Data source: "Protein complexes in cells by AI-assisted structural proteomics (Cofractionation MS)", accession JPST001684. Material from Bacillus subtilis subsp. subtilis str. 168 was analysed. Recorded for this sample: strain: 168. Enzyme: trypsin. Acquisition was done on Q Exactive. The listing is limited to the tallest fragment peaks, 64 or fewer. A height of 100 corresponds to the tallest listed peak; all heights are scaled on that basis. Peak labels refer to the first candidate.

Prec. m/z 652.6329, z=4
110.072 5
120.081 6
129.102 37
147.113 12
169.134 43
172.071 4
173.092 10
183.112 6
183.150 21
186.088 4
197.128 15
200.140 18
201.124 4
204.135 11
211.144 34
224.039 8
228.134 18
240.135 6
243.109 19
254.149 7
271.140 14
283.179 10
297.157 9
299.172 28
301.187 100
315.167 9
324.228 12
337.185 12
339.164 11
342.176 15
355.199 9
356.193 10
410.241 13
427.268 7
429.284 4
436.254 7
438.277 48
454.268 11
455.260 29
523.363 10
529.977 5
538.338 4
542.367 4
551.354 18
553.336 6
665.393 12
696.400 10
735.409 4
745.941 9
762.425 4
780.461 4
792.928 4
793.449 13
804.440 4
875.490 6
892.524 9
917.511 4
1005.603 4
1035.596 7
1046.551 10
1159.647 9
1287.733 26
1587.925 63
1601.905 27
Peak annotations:
y5^2: 301.187
y1-18: 129.102
b3: 299.172
b2: 228.134
a2: 200.140
int. IIP: 324.228
y1: 147.113
y3^2: 204.135
Imm-F: 120.081
Imm-H: 110.072
Candidate: LNAAHEQHVIVGGKIVNIIPPFIK
Probability: 0.60
Alternatives: other 0.40